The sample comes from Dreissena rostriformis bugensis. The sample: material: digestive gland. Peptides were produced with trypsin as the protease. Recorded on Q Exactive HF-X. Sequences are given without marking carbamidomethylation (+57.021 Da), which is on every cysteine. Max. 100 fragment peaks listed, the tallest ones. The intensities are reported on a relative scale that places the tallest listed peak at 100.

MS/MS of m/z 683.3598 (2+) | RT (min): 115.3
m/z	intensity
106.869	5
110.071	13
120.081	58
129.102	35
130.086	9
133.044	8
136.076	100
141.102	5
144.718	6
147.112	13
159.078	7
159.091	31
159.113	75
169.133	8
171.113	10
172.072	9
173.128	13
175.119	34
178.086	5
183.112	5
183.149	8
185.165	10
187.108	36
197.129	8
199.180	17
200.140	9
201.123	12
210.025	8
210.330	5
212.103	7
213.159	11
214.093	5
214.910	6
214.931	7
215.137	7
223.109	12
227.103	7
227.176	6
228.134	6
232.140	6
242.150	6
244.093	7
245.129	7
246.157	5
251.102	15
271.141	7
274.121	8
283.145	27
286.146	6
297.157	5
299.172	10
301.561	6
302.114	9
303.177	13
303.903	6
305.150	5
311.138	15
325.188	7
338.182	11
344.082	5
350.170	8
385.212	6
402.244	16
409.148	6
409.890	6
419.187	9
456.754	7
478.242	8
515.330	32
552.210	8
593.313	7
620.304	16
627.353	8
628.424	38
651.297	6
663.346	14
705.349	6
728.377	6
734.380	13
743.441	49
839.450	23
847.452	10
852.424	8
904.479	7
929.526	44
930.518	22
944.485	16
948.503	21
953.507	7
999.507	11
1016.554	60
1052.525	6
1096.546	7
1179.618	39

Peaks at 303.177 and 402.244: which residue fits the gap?
The interval measures 99.067 and matches valine (V), residue mass 99.068.

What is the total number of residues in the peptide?
The peptide is 11 residues long.

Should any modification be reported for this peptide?
No, there is none to report.

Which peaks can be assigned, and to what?
136.076 Y immonium, 159.091 W immonium, 159.113 a2, 175.119 y1, 185.165 internal-IV-CO, 187.108 b2, 199.180 internal-II-CO, 200.140 internal-VQ-CO, 213.159 internal-IV, 223.109 internal-YS-CO, 227.176 internal-II, 228.134 internal-VQ, 251.102 internal-YS, 274.121 internal-SW, 302.114 internal-WD, 303.177 y2, 350.170 b3, 402.244 y3, 456.754 y7-NH3++, 515.330 y4, 552.210 internal-YSWD, 743.441 y6, 929.526 y7, 1016.554 y8, 1179.618 y9

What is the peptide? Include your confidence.
SVYSWDIIVQR
Estimated confidence: very strong

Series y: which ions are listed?
y1, y2, y3, y4, y6, y7, y8 and y9.

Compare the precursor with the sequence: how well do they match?
theoretical_mz=683.3617; error=-2.8 ppm.

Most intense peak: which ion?
The peak at m/z 136.076 is the ion Y immonium, which here means the immonium ion of tyrosine.